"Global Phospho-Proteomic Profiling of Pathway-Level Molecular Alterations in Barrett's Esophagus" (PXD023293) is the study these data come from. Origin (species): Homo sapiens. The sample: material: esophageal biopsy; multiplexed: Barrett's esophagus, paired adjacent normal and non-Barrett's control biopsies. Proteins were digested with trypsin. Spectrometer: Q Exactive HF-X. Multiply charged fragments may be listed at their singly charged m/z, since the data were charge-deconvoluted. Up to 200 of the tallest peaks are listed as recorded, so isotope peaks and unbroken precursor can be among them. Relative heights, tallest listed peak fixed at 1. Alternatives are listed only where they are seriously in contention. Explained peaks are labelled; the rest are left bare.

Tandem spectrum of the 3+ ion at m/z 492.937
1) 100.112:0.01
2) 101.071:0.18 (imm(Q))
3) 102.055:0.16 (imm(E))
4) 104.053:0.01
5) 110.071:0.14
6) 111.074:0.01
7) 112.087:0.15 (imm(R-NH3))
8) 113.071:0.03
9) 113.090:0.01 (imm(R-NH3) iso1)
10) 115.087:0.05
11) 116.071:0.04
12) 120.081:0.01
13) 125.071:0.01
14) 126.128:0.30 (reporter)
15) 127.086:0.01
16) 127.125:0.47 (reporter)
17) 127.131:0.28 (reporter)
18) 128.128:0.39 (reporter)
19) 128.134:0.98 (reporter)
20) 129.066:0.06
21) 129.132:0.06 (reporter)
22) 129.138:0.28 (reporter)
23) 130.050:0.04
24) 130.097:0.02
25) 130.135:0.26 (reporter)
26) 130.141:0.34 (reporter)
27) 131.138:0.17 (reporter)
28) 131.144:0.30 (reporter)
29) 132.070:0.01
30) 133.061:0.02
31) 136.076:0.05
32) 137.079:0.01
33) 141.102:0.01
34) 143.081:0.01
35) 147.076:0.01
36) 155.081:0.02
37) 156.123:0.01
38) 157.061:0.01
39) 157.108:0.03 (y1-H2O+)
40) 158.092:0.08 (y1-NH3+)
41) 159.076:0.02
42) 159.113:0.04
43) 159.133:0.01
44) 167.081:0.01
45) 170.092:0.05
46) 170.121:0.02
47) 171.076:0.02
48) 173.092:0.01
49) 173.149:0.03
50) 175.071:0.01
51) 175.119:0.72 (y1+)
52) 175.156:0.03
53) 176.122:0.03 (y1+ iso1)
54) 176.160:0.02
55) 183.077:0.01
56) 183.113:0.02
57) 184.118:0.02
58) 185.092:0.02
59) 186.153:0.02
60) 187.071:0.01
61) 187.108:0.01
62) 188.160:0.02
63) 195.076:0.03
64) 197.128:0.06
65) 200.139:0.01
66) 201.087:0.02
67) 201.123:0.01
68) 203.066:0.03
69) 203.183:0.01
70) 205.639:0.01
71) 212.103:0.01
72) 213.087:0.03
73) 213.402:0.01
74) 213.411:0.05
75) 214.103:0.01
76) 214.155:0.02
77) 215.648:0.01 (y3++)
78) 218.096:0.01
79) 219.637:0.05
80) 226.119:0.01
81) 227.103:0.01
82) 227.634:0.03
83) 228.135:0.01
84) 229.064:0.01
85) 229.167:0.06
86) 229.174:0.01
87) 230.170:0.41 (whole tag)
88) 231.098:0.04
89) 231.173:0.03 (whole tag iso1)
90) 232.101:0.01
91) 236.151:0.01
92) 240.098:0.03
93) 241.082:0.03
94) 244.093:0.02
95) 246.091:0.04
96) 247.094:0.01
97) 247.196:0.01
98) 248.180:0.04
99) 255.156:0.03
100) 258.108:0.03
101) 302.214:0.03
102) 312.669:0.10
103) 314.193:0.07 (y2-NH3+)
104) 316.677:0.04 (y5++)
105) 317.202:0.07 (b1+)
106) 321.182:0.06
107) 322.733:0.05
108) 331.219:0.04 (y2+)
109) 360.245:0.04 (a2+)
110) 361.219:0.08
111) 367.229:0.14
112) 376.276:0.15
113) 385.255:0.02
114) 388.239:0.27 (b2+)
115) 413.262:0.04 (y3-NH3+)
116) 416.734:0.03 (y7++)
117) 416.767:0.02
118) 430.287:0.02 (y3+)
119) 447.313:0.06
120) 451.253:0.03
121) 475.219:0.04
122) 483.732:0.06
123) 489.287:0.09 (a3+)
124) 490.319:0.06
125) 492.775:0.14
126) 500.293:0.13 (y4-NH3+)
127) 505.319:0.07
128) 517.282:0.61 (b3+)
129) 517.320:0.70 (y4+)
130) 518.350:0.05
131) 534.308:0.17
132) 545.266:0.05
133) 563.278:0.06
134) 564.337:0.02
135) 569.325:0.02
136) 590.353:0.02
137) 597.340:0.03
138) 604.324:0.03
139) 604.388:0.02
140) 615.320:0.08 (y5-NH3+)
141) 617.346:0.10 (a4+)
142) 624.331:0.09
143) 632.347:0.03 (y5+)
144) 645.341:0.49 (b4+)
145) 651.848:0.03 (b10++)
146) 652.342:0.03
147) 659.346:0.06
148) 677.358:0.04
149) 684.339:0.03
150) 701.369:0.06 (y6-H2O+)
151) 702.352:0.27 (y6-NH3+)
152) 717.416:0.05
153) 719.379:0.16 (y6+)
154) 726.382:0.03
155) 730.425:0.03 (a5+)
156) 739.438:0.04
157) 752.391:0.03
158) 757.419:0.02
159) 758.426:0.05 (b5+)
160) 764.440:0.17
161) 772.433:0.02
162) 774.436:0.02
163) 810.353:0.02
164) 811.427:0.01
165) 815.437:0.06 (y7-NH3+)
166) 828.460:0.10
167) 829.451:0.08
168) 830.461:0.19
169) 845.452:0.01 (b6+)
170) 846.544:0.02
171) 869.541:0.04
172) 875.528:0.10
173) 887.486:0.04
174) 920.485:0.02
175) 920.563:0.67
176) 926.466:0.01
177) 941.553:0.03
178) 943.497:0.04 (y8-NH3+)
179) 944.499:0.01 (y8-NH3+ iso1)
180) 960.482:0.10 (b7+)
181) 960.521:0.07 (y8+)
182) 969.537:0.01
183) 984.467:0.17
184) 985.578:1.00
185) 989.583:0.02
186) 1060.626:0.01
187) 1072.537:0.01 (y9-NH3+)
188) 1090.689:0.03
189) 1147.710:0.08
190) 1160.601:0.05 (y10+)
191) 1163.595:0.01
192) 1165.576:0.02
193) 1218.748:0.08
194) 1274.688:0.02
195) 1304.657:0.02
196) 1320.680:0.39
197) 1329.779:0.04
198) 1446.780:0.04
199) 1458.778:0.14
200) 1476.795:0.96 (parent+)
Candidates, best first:
- [TMT6plex]-SAEQISDSVRR (confidence 0.99)
Mods: a TMT 6/10/11-plex tag on the N-terminus
Theoretical neutral mass: 1475.7895 Da
Backbone bonds with an ion: 10 of 10
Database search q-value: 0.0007
From protein: Protein SCO2 homolog, mitochondrial (SCO2, O43819)
Protein positions: 246-256
Organism: Homo sapiens
Precursor neutral mass: 1475.789 Da